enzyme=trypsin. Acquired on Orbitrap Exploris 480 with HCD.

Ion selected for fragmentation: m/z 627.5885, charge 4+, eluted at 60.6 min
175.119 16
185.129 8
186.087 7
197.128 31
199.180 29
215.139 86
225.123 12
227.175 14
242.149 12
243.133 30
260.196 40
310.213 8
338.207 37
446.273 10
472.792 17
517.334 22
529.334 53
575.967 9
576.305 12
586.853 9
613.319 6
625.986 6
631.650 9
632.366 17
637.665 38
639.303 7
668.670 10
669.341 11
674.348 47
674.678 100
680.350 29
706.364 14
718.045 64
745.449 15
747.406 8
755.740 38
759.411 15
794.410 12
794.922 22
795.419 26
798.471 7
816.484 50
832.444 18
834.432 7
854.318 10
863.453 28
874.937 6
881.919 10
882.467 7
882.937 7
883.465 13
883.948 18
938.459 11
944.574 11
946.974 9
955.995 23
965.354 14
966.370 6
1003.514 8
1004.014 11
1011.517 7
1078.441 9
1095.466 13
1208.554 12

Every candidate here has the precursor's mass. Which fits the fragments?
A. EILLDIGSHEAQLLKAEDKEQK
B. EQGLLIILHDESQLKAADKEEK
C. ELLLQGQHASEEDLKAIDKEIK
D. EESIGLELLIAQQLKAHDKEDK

Final answer: C, ELLLQGQHASEEDLKAIDKEIK.

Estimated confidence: 0.99
What each peak is: 260.196: y2; 517.334: y4; 632.366: y5; 745.449: y6; 816.484: y7; 944.574: y8; 472.792: y8^2; 529.334: y9^2; 586.853: y10^2; 759.411: y13^2; 794.922: y14^2; 863.453: y15^2; 575.967: y15^3; 955.995: y17^2; 637.665: y17^3; 680.350: y18^3; 718.045: y19^3; 755.740: y20^3; 243.133: b2; 798.471: y7-H2O; 1011.517: y18-NH3^2; 225.123: b2-H2O; 338.207: b3-H2O; 215.139: a2; 185.129: internal AI; 186.087: internal QG; 199.180: internal LL-CO; 227.175: internal LL; 242.149: internal LQ; 576.305: y15^3 M+1; 795.419: y14^2 M+1